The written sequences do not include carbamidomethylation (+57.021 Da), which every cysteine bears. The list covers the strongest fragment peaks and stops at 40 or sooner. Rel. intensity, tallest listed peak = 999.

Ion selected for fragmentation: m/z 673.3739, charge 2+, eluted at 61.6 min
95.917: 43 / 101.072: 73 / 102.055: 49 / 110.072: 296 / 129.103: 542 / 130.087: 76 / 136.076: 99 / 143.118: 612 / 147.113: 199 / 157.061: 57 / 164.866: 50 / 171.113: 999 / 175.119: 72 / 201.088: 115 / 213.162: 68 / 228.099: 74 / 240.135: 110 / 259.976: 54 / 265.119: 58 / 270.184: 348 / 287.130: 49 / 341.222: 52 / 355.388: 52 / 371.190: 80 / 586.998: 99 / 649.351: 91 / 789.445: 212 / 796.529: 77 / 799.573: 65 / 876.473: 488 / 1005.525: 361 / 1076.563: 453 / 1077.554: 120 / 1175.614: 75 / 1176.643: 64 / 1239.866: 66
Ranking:
#1 AVVAESLNNTSIK	0.99
Molecular formula: C57H100N16O21; Monoisotopic mass: 1344.7249 Da; Error: +6.2 ppm; Share of listed intensity explained: 72%; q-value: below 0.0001; From protein: Replication factor C subunit 1 (Rfc1, P35601); Protein positions: 672-684; Order not shown by the fragments: A1-V2, L7-I12
Labelled peaks: 147.11 y1 | 789.45 y7 | 876.47 y8 | 1005.53 y9 | 1076.56 y10 | 1175.61 y11 | 171.11 b2 | 270.18 b3 | 341.22 b4 | 129.10 y1-18 | 130.09 y1-17 | 143.12 a2 | 201.09 AE internal | 102.06 Imm-E

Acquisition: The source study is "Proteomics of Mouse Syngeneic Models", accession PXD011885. Sample species: Mus musculus. The sample: strain: EL4; tumor type: T cell lymphoma; extract: membrane-enriched fraction. The protease used was trypsin. The peptide ions were fragmented by HCD; the mass spectrometer was Q Exactive.